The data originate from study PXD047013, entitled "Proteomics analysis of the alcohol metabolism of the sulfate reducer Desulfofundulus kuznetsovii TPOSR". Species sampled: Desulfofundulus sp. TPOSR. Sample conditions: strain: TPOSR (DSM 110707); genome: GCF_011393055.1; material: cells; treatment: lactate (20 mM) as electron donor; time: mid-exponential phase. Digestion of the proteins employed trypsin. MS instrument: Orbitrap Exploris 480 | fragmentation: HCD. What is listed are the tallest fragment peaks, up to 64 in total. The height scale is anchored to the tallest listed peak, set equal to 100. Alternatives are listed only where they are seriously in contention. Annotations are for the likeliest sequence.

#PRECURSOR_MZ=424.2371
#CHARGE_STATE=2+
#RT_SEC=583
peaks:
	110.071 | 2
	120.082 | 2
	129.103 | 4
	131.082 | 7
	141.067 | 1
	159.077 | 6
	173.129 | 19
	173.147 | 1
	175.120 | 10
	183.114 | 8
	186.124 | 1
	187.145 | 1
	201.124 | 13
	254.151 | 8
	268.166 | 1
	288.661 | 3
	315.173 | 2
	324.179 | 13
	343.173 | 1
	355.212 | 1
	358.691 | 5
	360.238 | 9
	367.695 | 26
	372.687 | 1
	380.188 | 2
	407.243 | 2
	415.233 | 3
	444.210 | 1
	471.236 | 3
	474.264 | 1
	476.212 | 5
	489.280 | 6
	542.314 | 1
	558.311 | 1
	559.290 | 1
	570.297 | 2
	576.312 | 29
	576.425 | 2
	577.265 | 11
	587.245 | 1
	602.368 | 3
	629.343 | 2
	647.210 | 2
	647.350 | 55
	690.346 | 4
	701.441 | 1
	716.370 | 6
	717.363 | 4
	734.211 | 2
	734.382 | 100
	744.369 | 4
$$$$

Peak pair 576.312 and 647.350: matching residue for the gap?
Spacing 71.038 -> alanine (A), residue mass 71.037.

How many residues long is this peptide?
It contains 8 residues.

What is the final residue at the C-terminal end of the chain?
Arginine, i.e. R.

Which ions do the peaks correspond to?
y7+ 734.382; y6+ 647.350; y5+ 576.312; y7++ 367.695; a2+ 173.129; b2+ 201.124; y6++ 324.179; y1+ 175.120; y3+ 360.238; b2-H2O+ 183.114; b3-H2O+ 254.151; SA-CO internal 131.082; y4+ 489.280; SA internal 159.077; y7-H2O+ 716.370; y7-H2O++ 358.691; y7-NH3+ 717.363; y5++ 288.661; p-H2O++ 415.233; y6-H2O+ 629.343; y6-H2O++ 315.173; SA-H2O internal 141.067; GK internal 186.124; y5-NH3+ 559.290

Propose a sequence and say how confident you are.
ISASEGKR (firm, 99%)

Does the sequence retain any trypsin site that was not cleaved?
1, after K7.

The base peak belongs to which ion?
Identity of m/z 734.382: y7+ - the last 7 residues (SASEGKR), charge 1+.